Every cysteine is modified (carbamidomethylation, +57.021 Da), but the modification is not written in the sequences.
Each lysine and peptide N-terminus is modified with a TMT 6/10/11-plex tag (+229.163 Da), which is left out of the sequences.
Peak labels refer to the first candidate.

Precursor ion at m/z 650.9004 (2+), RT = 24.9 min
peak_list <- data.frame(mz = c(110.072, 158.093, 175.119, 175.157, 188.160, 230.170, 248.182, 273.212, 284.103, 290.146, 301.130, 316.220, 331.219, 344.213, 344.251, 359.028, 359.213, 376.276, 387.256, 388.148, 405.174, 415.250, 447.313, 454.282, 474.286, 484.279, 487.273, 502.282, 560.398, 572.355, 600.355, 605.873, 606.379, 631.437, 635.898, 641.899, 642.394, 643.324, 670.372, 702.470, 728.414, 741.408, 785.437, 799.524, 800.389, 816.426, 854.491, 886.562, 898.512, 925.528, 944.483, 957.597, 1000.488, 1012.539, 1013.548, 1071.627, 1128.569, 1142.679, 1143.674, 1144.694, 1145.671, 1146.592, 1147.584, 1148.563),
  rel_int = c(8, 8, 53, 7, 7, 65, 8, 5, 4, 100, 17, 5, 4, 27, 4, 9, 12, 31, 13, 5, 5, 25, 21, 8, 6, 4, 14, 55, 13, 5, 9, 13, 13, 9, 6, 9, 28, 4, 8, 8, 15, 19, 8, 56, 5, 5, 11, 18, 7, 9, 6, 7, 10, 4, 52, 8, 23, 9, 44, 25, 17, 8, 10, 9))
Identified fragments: y1 = 376.276, y2 = 447.313, y3 = 560.398, y4 = 631.437, y4(2+) = 316.220, y5 = 702.470, y6 = 799.524, y7 = 886.562, y8 = 957.597, b1 = 344.213, b2 = 415.250, b3 = 502.282, b5 = 670.372, b6 = 741.408, b7 = 854.491, b8 = 925.528, a2 = 387.256, a3 = 474.286, precursor-H2O(2+) = 641.899, precursor-NH3(2+) = 642.394, intact tag = 230.170
Suggested sequence: NASPAALAK (high)
Mods: only the fixed ones
Formula: C52[13C]8H103N13[15N]2O16
Calculated mass: 1299.7916 Da
Explained intensity: 42%
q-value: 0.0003
Neutral mass: 1299.786 Da
Order not shown by the fragments: none

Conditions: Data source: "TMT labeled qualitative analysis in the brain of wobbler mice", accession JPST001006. Species sampled: Mus musculus. Sample conditions: material: brain; tmt mix: wobbler and wild type; fraction: 12. Digestion: trypsin. The mass spectrometer was Q Exactive.